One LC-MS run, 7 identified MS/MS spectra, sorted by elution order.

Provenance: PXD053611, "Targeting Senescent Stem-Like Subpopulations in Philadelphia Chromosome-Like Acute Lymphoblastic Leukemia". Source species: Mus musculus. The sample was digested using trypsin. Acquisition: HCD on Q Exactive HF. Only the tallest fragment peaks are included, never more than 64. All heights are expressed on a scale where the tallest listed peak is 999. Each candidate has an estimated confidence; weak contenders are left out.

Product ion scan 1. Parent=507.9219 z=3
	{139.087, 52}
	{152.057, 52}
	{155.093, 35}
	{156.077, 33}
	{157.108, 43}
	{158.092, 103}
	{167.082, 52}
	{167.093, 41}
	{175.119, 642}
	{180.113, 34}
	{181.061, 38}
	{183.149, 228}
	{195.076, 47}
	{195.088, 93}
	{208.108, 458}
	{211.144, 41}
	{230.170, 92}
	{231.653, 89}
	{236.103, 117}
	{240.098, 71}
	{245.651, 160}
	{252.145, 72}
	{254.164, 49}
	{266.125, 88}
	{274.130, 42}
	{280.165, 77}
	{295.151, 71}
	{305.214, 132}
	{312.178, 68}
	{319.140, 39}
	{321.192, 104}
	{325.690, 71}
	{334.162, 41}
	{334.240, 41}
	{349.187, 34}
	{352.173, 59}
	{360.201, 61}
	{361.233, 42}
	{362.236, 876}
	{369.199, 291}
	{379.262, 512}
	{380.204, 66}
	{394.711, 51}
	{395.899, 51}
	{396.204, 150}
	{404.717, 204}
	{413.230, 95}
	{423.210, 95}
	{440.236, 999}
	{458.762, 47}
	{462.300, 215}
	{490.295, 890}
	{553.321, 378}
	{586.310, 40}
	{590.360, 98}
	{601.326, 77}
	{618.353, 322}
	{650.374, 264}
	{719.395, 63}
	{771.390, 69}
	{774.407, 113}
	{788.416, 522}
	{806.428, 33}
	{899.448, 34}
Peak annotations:
| m/z | ion |
|---|---|
| 175.119 | y1 |
| 312.178 | y2 |
| 369.199 | y3 |
| 440.236 | y4 |
| 553.321 | y5 |
| 650.374 | y6 |
| 325.690 | y6++ |
| 362.236 | b1 |
| 490.295 | b2 |
| 618.353 | b3 |
| 157.108 | y1-H2O |
| 158.092 | y1-NH3 |
| 295.151 | y2-NH3 |
| 352.173 | y3-NH3 |
| 423.210 | y4-NH3 |
| 719.395 | y7-H3PO4 |
| 360.201 | y7-H3PO4++ |
| 806.428 | y8-H3PO4 |
| 601.326 | b3-NH3 |
| 774.407 | b5-H3PO4 |
| 334.240 | a1 |
| 462.300 | a2 |
| 590.360 | a3 |
| 167.093 | int. GH-CO |
| 183.149 | int. PI-CO |
| 195.088 | int. GH |
| 211.144 | int. PI |
| 266.125 | int. AGH |
| 305.214 | whole tag |
Suggested sequence: (+304.21)-GQQSS(+79.97)PIAGHR (confidence 0.95)
Modifications: a TMTpro tag on the N-terminus and phosphorylation on S5 | Backbone bonds with an ion: 9 of 10 | Species: Mus musculus | Precursor neutral mass: 1520.744 Da

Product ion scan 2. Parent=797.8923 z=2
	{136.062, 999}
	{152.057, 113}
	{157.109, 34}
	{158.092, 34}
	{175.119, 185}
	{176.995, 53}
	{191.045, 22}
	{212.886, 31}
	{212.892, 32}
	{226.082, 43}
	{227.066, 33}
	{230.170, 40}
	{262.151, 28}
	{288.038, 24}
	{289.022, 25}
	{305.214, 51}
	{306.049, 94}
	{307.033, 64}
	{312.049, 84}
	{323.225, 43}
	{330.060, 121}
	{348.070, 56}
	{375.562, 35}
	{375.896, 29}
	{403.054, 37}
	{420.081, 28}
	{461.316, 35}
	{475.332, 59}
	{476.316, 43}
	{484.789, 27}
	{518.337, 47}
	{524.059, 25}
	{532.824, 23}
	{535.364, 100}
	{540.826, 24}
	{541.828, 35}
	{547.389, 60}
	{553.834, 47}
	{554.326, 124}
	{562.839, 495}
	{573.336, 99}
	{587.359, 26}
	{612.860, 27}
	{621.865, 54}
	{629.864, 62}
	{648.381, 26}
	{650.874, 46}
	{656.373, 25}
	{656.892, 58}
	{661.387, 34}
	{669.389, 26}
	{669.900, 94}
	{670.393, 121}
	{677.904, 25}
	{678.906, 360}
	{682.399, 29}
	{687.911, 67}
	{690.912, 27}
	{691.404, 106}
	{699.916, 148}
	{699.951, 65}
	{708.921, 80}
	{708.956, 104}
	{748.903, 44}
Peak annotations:
| m/z | ion |
|---|---|
| 175.119 | y1 |
| 262.151 | y2 |
| 573.336 | y5 |
| 518.337 | b2 |
| 157.109 | y1-H2O |
| 158.092 | y1-NH3 |
| 656.373 | y6-H3PO4 |
| 587.359 | b3-H3PO4 |
| 748.903 | p-H3PO4++ |
| 305.214 | whole tag |
Suggested sequence: (+304.21)-GRS(+79.97)RT(+79.97)PLTSR (confidence 0.85)
Modifications: a TMTpro tag on the N-terminus, phosphorylation on S3 and phosphorylation on T5 | Backbone bonds with an ion: 4 of 9 | Species: Mus musculus | Precursor neutral mass: 1593.770 Da

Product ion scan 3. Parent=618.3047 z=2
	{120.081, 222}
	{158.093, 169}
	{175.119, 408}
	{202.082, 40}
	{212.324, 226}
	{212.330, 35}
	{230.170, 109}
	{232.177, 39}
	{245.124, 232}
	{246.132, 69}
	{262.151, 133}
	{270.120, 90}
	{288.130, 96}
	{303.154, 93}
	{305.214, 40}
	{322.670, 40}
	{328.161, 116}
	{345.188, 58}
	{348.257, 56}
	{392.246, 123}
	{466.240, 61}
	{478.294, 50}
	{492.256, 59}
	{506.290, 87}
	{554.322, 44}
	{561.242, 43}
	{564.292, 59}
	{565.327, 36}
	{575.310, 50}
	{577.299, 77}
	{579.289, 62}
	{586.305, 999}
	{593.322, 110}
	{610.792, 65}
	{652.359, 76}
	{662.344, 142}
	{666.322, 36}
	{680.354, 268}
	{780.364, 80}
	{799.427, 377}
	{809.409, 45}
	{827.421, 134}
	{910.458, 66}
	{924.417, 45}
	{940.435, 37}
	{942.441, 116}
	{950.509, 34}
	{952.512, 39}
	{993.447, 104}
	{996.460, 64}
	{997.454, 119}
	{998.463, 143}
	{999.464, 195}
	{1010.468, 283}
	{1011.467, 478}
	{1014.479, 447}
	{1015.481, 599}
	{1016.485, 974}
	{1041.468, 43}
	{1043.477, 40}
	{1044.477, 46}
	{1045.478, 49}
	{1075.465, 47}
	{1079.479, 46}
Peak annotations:
| m/z | ion |
|---|---|
| 175.119 | y1 |
| 262.151 | y2 |
| 392.246 | b1 |
| 506.290 | b2 |
| 593.322 | b3 |
| 680.354 | b4 |
| 827.421 | b5 |
| 158.093 | y1-NH3 |
| 245.124 | y2-NH3 |
| 345.188 | y3-CH4SO |
| 492.256 | y4-CH4SO |
| 270.120 | y4-NH3++ |
| 579.289 | y5-CH4SO |
| 666.322 | y6-CH4SO |
| 780.364 | y7-CH4SO |
| 575.310 | b3-H2O |
| 662.344 | b4-H2O |
| 809.409 | b5-H2O |
| 910.458 | b6-CH4SO |
| 1043.477 | b7-H2O |
| 478.294 | a2 |
| 565.327 | a3 |
| 652.359 | a4 |
| 799.427 | a5 |
| 586.305 | p-CH4SO++ |
| 120.081 | imm. F |
| 305.214 | whole tag |
| 1044.477 | b7-H2O isotope |
| 1045.478 | b7-H2O 2nd isotope |
Suggested sequence: (+304.21)-SNSSFM(+15.99)SR (confidence 0.99)
Modifications: a TMTpro tag on the N-terminus and oxidation on M6 | Backbone bonds with an ion: 7 of 7 | Species: Mus musculus | Precursor neutral mass: 1234.595 Da

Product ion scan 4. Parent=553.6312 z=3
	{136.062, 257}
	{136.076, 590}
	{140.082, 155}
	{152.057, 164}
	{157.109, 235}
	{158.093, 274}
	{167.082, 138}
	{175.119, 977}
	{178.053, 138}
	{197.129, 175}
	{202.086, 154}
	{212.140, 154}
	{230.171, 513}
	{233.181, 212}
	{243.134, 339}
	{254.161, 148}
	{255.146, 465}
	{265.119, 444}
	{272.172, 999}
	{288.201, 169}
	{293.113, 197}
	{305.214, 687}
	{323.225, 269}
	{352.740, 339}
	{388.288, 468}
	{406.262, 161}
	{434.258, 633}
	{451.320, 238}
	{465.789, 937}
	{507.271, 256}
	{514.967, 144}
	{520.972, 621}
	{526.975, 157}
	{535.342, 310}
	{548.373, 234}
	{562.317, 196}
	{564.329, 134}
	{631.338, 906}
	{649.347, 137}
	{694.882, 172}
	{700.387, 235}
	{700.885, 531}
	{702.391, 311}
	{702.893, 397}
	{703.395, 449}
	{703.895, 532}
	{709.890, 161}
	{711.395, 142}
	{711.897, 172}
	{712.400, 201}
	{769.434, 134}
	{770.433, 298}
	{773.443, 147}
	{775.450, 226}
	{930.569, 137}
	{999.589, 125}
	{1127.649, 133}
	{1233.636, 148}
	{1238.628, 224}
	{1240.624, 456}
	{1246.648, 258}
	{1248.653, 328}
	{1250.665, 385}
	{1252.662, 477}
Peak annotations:
| m/z | ion |
|---|---|
| 175.119 | y1 |
| 272.172 | y2 |
| 352.740 | y3++ |
| 930.569 | y5 |
| 465.789 | y5++ |
| 434.258 | b1 |
| 562.317 | b2 |
| 157.109 | y1-H2O |
| 158.093 | y1-NH3 |
| 254.161 | y2-H2O |
| 255.146 | y2-NH3 |
| 999.589 | y6-H3PO4 |
| 1127.649 | y7-H3PO4 |
| 564.329 | y7-H3PO4++ |
| 631.338 | b3-H3PO4 |
| 406.262 | a1 |
| 520.972 | p-H3PO4+++ |
| 305.214 | whole tag |
Suggested sequence: (+304.21)-EQS(+79.97)PEK(+304.21)PR (confidence 0.99)
Modifications: a TMTpro tag on the N-terminus, phosphorylation on S3 and a TMTpro tag on K6 | Backbone bonds with an ion: 6 of 7 | Species: Mus musculus | Precursor neutral mass: 1657.872 Da

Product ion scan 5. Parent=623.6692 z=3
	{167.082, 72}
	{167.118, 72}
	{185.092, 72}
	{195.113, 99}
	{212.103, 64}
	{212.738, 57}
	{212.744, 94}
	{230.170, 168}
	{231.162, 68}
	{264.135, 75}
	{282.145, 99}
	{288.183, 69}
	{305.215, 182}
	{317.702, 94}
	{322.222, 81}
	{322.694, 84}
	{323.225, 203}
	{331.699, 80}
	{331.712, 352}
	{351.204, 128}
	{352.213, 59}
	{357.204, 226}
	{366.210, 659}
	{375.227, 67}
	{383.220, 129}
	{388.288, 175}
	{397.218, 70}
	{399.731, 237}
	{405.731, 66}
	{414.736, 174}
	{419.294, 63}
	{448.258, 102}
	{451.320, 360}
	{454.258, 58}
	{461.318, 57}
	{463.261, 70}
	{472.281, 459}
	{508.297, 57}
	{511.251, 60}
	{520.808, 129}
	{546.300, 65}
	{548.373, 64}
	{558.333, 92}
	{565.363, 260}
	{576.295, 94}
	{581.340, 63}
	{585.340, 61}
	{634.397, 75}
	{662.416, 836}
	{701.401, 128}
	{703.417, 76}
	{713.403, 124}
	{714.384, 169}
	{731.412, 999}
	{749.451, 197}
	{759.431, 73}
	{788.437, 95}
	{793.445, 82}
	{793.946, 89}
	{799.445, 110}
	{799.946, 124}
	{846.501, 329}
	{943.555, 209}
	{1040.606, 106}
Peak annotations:
| m/z | ion |
|---|---|
| 451.320 | y1 |
| 565.363 | y2 |
| 662.416 | y3 |
| 331.712 | y3++ |
| 749.451 | y4 |
| 375.227 | y4++ |
| 846.501 | y5 |
| 943.555 | y6 |
| 472.281 | y6++ |
| 1040.606 | y7 |
| 520.808 | y7++ |
| 461.318 | b1 |
| 231.162 | b1++ |
| 288.183 | b2++ |
| 331.699 | b3++ |
| 558.333 | b2-NH3 |
| 322.694 | b3-H2O++ |
| 731.412 | b4-H3PO4 |
| 366.210 | b4-H3PO4++ |
| 414.736 | b5-H3PO4++ |
| 463.261 | b6-H3PO4++ |
| 634.397 | a3 |
| 167.082 | int. PS-H2O |
| 167.118 | int. PP-CO |
| 185.092 | int. PS |
| 195.113 | int. PP |
| 212.103 | int. PN |
| 264.135 | int. PPS-H2O |
| 282.145 | int. PPS |
| 305.215 | whole tag |
Suggested sequence: (+304.21)-RNSS(+79.97)PPPSPNK(+304.21) (confidence 0.90) or (+304.21)-RNS(+79.97)SPPPSPNK(+304.21) (confidence 0.10)
The fragments leave the site open.
Modifications: a TMTpro tag on the N-terminus, phosphorylation on S4 and a TMTpro tag on K11 | Backbone bonds with an ion: 10 of 10 | Species: Mus musculus | Precursor neutral mass: 1867.986 Da

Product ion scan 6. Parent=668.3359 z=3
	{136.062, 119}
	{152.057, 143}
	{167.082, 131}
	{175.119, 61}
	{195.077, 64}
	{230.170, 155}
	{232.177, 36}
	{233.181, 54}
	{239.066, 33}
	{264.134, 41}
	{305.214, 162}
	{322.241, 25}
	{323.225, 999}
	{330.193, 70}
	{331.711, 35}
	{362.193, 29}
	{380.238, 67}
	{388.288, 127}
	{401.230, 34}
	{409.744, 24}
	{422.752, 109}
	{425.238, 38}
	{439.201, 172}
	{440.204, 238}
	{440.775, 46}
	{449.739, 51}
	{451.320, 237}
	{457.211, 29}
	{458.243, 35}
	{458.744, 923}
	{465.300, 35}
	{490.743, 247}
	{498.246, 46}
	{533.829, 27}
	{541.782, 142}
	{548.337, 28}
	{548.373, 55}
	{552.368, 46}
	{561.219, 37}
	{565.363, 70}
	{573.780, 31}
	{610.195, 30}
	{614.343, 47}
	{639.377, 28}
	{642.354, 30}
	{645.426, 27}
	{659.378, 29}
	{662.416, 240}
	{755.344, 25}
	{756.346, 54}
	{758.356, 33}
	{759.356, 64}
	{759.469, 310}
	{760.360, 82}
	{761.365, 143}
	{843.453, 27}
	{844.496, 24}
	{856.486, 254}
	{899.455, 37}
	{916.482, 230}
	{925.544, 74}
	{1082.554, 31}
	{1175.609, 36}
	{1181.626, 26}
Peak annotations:
| m/z | ion |
|---|---|
| 451.320 | y1 |
| 565.363 | y2 |
| 662.416 | y3 |
| 331.711 | y3++ |
| 759.469 | y4 |
| 380.238 | y4++ |
| 362.193 | b3++ |
| 490.743 | b6++ |
| 548.337 | y2-NH3 |
| 925.544 | y6-H3PO4 |
| 659.378 | b3-CH4SO |
| 916.482 | b6-CH4SO |
| 573.780 | b8-H3PO4++ |
| 305.214 | whole tag |
Suggested sequence: (+304.21)-M(+15.99)RDAADPS(+79.97)PPNK(+304.21) (confidence 0.99)
Modifications: a TMTpro tag on the N-terminus, oxidation on M1, phosphorylation on S8 and a TMTpro tag on K12 | Backbone bonds with an ion: 6 of 11 | Species: Mus musculus | Precursor neutral mass: 2001.986 Da

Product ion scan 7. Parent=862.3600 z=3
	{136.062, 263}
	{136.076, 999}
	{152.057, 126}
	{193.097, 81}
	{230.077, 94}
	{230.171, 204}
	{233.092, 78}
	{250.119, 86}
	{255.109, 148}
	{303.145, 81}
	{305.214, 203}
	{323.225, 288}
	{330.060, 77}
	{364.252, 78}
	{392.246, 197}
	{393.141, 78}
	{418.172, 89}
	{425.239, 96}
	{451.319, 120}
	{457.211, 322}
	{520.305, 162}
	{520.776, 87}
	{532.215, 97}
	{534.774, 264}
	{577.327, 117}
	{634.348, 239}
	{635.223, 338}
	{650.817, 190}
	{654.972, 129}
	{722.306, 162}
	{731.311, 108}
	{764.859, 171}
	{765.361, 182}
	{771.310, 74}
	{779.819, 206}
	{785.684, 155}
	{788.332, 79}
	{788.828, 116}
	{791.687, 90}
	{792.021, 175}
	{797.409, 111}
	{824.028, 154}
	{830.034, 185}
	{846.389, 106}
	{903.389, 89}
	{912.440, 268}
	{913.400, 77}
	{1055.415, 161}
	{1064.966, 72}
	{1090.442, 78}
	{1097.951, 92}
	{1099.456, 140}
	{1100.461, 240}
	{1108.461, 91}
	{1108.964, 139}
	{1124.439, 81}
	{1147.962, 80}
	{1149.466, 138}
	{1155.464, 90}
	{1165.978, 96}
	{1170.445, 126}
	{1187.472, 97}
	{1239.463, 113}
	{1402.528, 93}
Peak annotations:
| m/z | ion |
|---|---|
| 1187.472 | y10 |
| 392.246 | b1 |
| 520.305 | b2 |
| 577.327 | b3 |
| 634.348 | b4 |
| 797.409 | b5 |
| 912.440 | b6 |
| 534.774 | b7++ |
| 230.077 | y2-H2O |
| 393.141 | y3-H2O |
| 1055.415 | y8-H2O |
| 1170.445 | y10-NH3 |
| 788.332 | y13-H3PO4++ |
| 650.817 | b9-H3PO4++ |
| 764.859 | b12-H3PO4++ |
| 846.389 | b13-H3PO4++ |
| 364.252 | a1 |
| 136.076 | imm. Y |
| 305.214 | whole tag |
| 765.361 | b12-H3PO4++ isotope |
| 788.828 | y13-H3PO4++ isotope |
Suggested sequence: (+304.21)-SQGGYDRYS(+79.97)GGNYRDNYDN (confidence 0.99)
Modifications: a TMTpro tag on the N-terminus and phosphorylation on S9 | Backbone bonds with an ion: 8 of 18 | Species: Mus musculus | Precursor neutral mass: 2584.058 Da